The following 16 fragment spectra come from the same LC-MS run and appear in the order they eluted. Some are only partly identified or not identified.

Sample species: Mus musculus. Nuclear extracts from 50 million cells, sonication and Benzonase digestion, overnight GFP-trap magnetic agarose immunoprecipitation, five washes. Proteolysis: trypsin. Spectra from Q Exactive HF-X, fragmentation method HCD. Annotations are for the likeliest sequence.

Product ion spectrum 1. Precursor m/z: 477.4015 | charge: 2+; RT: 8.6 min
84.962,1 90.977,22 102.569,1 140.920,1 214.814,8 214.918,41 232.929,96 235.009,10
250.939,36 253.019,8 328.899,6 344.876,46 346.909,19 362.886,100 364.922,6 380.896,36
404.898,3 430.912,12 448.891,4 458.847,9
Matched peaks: no assignments
Best candidate: unidentified

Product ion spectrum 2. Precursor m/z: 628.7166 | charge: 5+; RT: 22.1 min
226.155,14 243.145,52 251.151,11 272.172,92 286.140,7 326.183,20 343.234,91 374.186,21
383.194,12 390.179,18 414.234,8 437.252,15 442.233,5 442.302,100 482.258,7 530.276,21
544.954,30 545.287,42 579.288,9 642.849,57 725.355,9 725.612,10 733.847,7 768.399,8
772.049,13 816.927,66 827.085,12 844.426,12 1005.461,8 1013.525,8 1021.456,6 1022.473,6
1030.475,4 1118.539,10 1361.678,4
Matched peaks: 272.172: y2+ | 530.276: y10++ | 642.849: y12++ | 768.399: y15++ | 816.927: y16++ | 544.954: y16+++ | 243.145: b3+ | 374.186: b4+ | 226.155: int. PK | 437.252: int. PGGPK | 545.287: y16+++ isotope
Best candidate: GGKMPGGPKPGGGPGM[Oxidation]GAPGGHPKPPHRGGGEPR 40%; alternatively GGKM[Oxidation]PGGPKPGGGPGMGAPGGHPKPPHRGGGEPR 20%; alternatively anything else 40%

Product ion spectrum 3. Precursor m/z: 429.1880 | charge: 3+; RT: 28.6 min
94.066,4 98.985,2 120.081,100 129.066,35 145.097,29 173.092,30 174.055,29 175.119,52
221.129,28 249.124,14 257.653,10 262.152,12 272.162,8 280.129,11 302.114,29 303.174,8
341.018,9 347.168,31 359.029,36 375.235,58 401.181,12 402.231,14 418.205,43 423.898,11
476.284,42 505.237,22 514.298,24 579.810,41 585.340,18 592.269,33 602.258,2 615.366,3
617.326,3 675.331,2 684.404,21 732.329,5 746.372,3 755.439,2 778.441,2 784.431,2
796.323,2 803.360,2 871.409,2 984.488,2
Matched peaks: no assignments
Best candidate: no confident match

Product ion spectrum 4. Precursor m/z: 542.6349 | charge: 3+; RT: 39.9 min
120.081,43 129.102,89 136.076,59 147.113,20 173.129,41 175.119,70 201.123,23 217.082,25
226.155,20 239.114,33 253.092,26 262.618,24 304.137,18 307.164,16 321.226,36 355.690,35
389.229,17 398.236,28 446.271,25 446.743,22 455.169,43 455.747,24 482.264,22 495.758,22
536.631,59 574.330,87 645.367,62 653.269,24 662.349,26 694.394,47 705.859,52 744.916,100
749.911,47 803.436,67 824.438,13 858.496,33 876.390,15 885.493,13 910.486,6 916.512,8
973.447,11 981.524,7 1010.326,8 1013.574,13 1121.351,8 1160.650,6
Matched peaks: 175.119: y1+ | 803.436: y7+ | 916.512: y8+ | 1013.574: y9+ | 129.102: a2+ | 536.631: p-H2O+++ | 136.076: Y immonium
Best candidate: VGLDDLPLTAVPPYR 70%; alternatively anything else 30%

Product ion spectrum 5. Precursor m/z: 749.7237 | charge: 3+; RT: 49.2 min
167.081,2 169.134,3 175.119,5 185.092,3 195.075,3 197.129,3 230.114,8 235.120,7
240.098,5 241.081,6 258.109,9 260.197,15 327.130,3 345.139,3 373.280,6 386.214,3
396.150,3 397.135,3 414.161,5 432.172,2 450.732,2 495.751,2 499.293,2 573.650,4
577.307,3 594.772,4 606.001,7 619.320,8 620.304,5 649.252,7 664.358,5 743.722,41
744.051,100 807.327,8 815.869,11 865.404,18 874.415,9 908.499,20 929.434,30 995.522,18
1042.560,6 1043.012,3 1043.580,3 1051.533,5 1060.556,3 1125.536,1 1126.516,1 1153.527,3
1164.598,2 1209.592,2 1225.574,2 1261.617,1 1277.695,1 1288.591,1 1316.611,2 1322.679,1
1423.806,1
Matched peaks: 260.197: y2+ | 373.280: y3+ | 1423.806: y12+ | 908.499: y16++ | 995.522: y18++ | 258.109: b2+ | 345.139: b3+ | 432.172: b4+ | 1051.533: y19-NH3++ | 240.098: b2-H2O+ | 241.081: b2-NH3+ | 327.130: b3-H2O+ | 414.161: b4-H2O+ | 649.252: b6-NH3+ | 807.327: b8-NH3+ | 594.772: b11-NH3++ | 815.869: b15-NH3++ | 865.404: b16-NH3++ | 929.434: b17-NH3++ | 230.114: a2+ | 743.722: p-H2O+++ | 744.051: p-NH3+++ | 167.081: int. SP-H2O | 169.134: int. PV-CO | 185.092: int. SP | 197.129: int. PV | 235.120: int. PH
Best candidate: QESSPHGTPQRPVDMVQLLK 90%
Calculated monoisotopic mass: 2246.1478 Da
Mass error: +0.7 ppm

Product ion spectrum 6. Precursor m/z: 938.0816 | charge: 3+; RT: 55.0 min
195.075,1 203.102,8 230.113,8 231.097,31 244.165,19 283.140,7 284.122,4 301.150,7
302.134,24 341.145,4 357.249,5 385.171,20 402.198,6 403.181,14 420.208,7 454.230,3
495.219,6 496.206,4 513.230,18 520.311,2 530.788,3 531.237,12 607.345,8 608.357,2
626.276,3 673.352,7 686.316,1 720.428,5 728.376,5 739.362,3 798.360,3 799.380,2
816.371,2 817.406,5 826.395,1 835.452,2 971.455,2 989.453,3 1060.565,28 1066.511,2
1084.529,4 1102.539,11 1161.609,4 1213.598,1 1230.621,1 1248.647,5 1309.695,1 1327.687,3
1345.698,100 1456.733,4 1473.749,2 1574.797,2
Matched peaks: no assignments
Best candidate: unassigned
A peptide near this m/z would explain some peaks: TEATQPSTPQDISYLPK (2+, m/z 938.47): 231.097: b2+ | 244.165: y2+ | 302.134: b3+ | 357.249: y3+ | 403.181: b4+ | 520.311: y4+ | 607.345: y5+ | 720.428: y6+ | 816.371: b8+ | 835.452: y7+ | 1060.565: y9+ | 1161.609: y10+ | 1248.647: y11+ | 1345.698: y12+ | 1473.749: y13+ | 1574.797: y14+

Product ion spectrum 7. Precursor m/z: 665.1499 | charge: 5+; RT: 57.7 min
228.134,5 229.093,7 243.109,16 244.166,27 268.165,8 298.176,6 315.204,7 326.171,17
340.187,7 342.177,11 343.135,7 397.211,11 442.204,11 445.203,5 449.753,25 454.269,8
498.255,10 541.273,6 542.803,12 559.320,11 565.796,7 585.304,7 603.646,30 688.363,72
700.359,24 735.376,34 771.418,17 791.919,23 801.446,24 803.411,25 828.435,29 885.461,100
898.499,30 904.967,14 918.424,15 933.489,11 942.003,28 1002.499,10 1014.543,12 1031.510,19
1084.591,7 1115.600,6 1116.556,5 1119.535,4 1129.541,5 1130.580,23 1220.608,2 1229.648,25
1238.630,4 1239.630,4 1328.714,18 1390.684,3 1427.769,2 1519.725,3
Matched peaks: 244.166: y2+ | 315.204: y3+ | 688.363: y7+ | 801.446: y8+ | 898.499: y9+ | 449.753: y9++ | 585.304: y17+++ | 268.165: b3+ | 397.211: b4+ | 498.255: b5+ | 1002.499: b10+ | 735.376: b15++ | 298.176: y3-NH3+ | 541.273: b11-H2O++ | 326.171: int. PVE | 454.269: int. KPDL
Best candidate: APVETAQPAHPSPVSVSMKPDLPSPLSSQAAPK 90%
Calculated monoisotopic mass: 3320.7075 Da
Mass error: +1.7 ppm

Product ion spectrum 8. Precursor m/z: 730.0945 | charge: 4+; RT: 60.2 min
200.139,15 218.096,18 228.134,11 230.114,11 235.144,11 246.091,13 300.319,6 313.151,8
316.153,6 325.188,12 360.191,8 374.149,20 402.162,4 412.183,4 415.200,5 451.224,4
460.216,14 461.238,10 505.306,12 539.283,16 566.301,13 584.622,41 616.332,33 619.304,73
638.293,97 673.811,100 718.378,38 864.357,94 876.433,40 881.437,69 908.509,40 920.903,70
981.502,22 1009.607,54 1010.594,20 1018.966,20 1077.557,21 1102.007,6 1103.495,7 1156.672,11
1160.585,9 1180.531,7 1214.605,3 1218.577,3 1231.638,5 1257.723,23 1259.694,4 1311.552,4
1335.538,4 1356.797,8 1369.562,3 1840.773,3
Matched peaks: 461.238: y4+ | 619.304: y6+ | 718.378: y7+ | 881.437: y8+ | 1077.557: y10+ | 539.283: y10++ | 230.114: b2+ | 864.357: b14++ | 920.903: b15++ | 1018.966: b17++ | 200.139: y2-H2O+ | 1369.562: b11-NH3+ | 360.191: int. PVY | 402.162: int. GTNE
Best candidate: TQYHMGYFRDSPDELPVYVGTNEAK 90%
Calculated monoisotopic mass: 2916.3389 Da
Mass error: +3.4 ppm

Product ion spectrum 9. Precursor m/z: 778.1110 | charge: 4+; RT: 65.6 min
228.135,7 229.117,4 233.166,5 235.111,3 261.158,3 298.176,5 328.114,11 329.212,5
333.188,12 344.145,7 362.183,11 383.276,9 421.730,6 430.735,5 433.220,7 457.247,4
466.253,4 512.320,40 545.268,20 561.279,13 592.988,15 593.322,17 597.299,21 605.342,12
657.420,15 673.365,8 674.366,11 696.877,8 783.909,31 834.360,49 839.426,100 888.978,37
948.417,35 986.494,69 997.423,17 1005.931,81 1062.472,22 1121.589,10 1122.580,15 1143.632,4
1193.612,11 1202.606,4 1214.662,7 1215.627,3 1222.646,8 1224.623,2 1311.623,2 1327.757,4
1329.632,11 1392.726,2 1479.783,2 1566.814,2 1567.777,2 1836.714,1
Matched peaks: no assignments
Best candidate: none found

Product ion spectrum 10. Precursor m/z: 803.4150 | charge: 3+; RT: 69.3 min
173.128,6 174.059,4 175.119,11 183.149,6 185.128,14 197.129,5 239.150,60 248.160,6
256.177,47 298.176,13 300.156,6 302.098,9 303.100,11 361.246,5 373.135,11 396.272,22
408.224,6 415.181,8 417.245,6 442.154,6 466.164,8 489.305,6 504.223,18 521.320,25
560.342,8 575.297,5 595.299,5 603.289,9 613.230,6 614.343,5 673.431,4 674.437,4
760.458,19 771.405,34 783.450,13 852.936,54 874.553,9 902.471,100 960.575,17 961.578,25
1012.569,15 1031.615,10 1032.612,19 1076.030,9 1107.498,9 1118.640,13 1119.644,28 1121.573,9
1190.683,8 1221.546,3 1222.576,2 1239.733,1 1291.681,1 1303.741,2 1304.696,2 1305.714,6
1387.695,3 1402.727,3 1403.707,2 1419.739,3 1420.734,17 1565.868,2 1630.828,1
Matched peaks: 1012.569: y8+ | 1239.733: y10+ | 783.450: y13++ | 174.059: b1+ | 303.100: b2+ | 466.164: b3+ | 613.230: b4+
Best candidate: [Acetyl]-MEYFMVPTQKVPSLQHFRK 90%
Calculated monoisotopic mass: 2407.2181 Da
Mass error: +2.1 ppm

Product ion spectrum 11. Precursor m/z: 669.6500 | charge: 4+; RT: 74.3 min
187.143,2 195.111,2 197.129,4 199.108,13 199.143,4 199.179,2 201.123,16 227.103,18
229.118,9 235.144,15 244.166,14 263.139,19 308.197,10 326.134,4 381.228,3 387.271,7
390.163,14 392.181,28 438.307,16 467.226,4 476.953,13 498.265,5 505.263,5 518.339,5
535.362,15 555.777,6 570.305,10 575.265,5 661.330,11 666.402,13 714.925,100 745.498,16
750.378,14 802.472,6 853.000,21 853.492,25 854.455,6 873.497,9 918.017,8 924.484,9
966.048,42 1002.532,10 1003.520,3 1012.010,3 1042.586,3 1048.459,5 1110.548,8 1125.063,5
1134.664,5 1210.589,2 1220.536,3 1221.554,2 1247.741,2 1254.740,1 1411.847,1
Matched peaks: 387.271: y3+ | 666.402: y11++ | 714.925: y12++ | 476.953: y12+++ | 853.000: y14++ | 966.048: y16++ | 438.307: b4+ | 535.362: b5+ | 745.498: b7+ | 1134.664: b10+ | 1247.741: b11+ | 308.197: b3-NH3+ | 518.339: b5-NH3+ | 195.111: int. PP | 197.129: int. VP | 199.108: int. PE-CO | 227.103: int. PE
Best candidate: KVPIPPIPEYLPPVNLIHRDVLR 90%
Calculated monoisotopic mass: 2674.5687 Da
Mass error: +0.8 ppm

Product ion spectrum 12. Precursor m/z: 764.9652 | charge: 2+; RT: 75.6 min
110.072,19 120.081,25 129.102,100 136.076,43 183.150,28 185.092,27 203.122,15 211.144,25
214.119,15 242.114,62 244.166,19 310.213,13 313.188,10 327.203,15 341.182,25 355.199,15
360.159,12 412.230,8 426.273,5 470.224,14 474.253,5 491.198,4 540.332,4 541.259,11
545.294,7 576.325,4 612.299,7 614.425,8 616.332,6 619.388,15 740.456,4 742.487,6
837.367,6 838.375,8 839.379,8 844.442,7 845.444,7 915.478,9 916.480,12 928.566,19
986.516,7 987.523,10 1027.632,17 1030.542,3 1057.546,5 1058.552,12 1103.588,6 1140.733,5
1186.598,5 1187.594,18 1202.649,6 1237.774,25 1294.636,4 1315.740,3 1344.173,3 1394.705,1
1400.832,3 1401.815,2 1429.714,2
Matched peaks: 614.425: y6+ | 742.487: y7+ | 928.566: y8+ | 1027.632: y9+ | 1237.774: y11+ | 619.388: y11++ | 1400.832: y12+ | 129.102: y1-H2O+ | 136.076: Y immonium
Best candidate: KYPIVWQGLLALK 99%
Calculated monoisotopic mass: 1527.9177 Da
Mass error: -1.2 ppm

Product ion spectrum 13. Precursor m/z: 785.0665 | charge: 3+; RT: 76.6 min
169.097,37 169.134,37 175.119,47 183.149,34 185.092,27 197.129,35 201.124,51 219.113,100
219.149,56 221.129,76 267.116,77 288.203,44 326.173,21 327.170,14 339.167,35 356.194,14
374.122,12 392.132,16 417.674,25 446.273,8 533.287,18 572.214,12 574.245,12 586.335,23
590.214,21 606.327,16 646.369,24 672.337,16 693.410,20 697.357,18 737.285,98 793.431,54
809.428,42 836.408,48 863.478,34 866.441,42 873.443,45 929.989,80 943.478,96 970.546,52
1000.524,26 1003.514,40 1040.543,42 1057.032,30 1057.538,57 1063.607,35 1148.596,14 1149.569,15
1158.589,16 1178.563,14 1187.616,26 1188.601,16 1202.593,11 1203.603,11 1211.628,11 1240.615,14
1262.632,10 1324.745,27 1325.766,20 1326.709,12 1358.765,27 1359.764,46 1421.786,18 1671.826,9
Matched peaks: no assignments
Best candidate: unknown

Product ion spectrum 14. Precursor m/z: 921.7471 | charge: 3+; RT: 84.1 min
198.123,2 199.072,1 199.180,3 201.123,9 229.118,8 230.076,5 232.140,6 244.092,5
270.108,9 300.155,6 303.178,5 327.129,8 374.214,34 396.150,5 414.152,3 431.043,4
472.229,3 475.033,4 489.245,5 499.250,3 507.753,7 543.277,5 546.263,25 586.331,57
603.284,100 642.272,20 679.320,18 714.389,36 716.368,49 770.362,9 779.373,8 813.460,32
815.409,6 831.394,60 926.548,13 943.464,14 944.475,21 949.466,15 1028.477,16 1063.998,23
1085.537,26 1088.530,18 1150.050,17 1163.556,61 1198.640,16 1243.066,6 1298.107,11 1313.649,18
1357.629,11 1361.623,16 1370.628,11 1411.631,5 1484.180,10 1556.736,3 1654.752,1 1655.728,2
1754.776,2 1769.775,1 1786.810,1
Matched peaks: no assignments
Best candidate: none found

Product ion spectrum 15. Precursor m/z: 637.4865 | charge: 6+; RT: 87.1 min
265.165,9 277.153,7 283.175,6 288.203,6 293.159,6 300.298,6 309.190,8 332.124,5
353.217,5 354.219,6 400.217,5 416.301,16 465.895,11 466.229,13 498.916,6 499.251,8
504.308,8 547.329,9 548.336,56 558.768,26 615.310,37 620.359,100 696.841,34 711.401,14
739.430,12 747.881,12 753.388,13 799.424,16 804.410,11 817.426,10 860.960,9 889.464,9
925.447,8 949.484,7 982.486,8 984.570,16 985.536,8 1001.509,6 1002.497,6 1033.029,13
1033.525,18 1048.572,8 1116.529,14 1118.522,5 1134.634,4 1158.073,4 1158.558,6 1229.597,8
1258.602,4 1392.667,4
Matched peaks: 416.301: y3+ | 799.424: y6+ | 400.217: y6++ | 1001.509: y8+ | 1116.529: y9+ | 558.768: y9++ | 1229.597: y10+ | 615.310: y10++ | 1392.667: y11+ | 696.841: y11++ | 753.388: y12++ | 925.447: y16++ | 1158.073: b22++ | 332.124: int. LDC
Best candidate: SYPSLTTKVEESGEHVILGTGELYLDCVMHDLRK 60%; alternatively anything else 40%

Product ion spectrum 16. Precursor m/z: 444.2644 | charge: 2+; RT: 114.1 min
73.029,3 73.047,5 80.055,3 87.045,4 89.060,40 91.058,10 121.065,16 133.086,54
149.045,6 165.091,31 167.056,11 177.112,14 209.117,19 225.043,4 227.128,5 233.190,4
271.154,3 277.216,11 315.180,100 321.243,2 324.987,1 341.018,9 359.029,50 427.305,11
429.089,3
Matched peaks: no assignments
Best candidate: unknown